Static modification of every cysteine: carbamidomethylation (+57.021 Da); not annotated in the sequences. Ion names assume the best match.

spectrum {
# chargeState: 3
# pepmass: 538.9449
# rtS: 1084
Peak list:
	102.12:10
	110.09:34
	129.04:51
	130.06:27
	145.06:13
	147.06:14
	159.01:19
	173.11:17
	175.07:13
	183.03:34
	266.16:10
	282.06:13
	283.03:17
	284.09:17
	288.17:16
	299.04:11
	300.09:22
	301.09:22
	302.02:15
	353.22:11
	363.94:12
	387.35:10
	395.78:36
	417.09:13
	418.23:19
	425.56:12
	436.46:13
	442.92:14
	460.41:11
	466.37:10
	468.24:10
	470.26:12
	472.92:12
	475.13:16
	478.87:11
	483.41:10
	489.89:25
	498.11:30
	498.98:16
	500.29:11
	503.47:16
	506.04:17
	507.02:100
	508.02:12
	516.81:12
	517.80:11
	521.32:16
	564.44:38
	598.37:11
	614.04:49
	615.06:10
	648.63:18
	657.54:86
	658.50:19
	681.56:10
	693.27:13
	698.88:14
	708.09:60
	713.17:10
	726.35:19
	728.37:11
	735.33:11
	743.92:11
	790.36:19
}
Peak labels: 102.12 = a1; 129.04 = y1-H2O; 147.06 = y1; 173.11 = a2; 183.03 = b2-H2O; 442.92 = y8(2+); 470.26 = b5-H2O; 507.02 = y9(2+); 564.44 = y10(2+); 614.04 = y11(2+); 657.54 = y12(2+); 708.09 = y13(2+); 728.37 = y7
Peptide: [+42.0106]-SATSVDQRPKGQGNK (secure)
Elemental formula: C65H111N23O25
Calculated mass: 1613.8121 Da
Intensity explained: 39%
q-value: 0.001
Protein's organism: Mus musculus
Residues the ladder does not order: S1-A2, P9-N14

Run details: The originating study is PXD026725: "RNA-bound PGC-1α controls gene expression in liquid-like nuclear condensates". The sample was prepared from Mus musculus. The digestion used trypsin. Low-resolution MS/MS; allow 0.5 m/z on fragment masses.